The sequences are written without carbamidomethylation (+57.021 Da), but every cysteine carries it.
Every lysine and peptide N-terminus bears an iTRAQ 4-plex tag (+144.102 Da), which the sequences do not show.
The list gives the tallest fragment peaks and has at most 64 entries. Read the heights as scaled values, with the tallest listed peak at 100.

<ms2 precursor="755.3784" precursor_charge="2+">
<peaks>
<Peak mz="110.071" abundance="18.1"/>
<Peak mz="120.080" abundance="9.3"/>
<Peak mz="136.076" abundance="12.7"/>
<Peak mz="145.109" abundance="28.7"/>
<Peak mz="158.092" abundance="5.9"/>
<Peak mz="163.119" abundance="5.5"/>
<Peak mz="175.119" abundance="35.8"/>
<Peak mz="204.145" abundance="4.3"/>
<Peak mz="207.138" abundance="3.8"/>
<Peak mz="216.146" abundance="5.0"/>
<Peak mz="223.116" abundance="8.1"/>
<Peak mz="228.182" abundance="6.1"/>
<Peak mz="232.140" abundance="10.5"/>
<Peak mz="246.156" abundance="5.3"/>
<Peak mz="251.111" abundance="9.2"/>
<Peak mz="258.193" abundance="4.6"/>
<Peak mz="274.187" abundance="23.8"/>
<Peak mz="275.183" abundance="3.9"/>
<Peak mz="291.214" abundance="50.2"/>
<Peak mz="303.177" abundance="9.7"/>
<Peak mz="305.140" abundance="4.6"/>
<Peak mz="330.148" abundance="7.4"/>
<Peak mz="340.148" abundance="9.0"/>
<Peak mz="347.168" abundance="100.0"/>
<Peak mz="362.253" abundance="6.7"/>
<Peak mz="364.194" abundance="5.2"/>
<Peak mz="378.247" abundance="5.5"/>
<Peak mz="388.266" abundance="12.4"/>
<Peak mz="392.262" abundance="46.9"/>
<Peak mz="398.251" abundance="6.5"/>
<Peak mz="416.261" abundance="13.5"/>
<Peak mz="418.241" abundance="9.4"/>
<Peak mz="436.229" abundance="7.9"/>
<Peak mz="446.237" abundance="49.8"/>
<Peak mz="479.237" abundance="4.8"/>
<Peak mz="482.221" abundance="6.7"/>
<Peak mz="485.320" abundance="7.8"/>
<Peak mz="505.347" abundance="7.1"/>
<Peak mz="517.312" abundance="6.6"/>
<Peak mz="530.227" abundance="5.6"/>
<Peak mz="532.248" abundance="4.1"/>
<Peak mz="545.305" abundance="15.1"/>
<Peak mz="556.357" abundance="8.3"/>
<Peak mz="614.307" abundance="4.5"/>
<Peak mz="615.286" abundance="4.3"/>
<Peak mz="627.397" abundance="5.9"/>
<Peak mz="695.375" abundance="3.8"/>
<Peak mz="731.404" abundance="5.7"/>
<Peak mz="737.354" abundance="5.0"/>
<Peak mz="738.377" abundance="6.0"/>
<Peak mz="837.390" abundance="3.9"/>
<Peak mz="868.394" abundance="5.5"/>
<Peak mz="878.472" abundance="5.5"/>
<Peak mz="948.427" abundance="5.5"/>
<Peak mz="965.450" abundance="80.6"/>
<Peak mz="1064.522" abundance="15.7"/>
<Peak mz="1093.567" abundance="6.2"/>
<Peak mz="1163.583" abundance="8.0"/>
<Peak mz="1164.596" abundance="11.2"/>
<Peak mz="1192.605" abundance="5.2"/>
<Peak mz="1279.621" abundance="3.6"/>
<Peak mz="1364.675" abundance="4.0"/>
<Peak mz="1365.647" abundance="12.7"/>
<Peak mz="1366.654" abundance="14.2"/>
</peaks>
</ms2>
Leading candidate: SDVVPMTAENFR
Confidence: secure, 99%
Modified residues: only the fixed ones; Molecular formula: C62[13C]3H104N17[15N]O21S; Monoisotopic mass: 1508.7415 Da; Share of listed intensity explained: 52%; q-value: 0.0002; Source protein: Peptidyl-prolyl cis-trans isomerase E (Ppie, Q9QZH3); Location: 162-173; Species: Mus musculus; Measured neutral mass: 1508.742 Da; Order not fixed by the main ion series: T7-E9, N10-F11
Peaks accounted for:
Imm-F 120.08
cleaved tag 145.11
y1-NH3+ 158.09
y1+ 175.12
a1+ 204.15
b1+ 232.14
int. PMT 330.15
b2+ 347.17
a3+ 418.24
y3+ 436.23
b3+ 446.24
a4+ 517.31
int. PMTAE 530.23
b4+ 545.31
y6+ 737.35
y7+ 868.39
y8-NH3+ 948.43
y8+ 965.45
y9+ 1064.52
y10+ 1163.58
y10+ iso1 1164.60

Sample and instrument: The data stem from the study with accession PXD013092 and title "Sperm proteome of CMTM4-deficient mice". Source species: Mus musculus. The proteins were cleaved with trypsin. Instrument | Q Exactive.